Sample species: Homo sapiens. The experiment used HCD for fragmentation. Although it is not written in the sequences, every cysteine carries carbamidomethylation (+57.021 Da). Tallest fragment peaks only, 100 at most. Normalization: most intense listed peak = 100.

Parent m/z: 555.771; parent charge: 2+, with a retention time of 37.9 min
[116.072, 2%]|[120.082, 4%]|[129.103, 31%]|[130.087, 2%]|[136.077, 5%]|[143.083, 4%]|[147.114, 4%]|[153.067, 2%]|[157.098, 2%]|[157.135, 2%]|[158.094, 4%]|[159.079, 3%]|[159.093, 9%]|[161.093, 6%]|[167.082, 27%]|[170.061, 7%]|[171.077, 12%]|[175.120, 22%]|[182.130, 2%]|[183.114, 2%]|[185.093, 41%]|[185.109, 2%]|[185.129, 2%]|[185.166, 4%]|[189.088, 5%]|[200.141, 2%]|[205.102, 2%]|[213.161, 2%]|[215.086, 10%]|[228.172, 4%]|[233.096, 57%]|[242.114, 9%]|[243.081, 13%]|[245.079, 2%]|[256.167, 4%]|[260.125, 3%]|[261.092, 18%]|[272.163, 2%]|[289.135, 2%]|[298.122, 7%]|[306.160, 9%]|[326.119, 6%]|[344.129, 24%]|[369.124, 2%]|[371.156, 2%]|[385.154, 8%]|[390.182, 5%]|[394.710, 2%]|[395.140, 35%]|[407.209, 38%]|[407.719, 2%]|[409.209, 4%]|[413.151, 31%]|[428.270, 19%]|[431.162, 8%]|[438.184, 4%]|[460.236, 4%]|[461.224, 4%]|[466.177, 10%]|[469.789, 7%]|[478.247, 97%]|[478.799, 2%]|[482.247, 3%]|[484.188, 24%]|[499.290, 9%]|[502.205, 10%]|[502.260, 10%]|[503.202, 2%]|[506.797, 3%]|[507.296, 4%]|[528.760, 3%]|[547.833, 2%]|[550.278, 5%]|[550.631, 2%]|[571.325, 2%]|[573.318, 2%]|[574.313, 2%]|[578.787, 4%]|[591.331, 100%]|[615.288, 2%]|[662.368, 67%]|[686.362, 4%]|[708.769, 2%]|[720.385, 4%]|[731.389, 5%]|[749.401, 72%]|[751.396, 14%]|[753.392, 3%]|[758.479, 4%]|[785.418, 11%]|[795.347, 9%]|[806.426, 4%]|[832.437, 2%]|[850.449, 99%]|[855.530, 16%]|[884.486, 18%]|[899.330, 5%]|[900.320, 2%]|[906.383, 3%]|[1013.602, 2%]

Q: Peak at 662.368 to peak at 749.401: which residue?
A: Subtraction gives 87.033, which matches the residue mass of serine (S) (87.032).

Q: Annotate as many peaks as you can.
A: {"175.12": "y1", "306.16": "y2", "407.21": "y3", "478.25": "y4", "591.33": "y5", "662.37": "y6", "749.40": "y7", "850.45": "y8", "261.09": "b2", "158.09": "y1-NH3", "289.14": "y2-NH3", "390.18": "y3-NH3", "460.24": "y4-H2O", "461.22": "y4-NH3", "573.32": "y5-H2O", "731.39": "y7-H2O", "832.44": "y8-H2O", "482.25": "y9-H2O++", "243.08": "b2-H2O", "344.13": "b3-H2O", "431.16": "b4-H2O", "615.29": "b6-H2O", "233.10": "a2", "157.14": "int(AL-CO)", "159.08": "int(SA)", "161.09": "int(TS-CO)", "171.08": "int(TS-H2O)", "185.13": "int(AL)", "189.09": "int(TS)", "242.11": "int(TSA-H2O)", "256.17": "int(ALA)", "260.13": "int(TSA)", "272.16": "int(SAL)"}

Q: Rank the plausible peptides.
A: EMTSALATMR (almost certain, 99%)

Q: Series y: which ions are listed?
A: y1, y2, y3, y4, y5, y6, y7 and y8.

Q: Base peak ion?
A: The peak at m/z 591.331 belongs to y5, i.e. the last 5 residues (LATMR), charge 1+.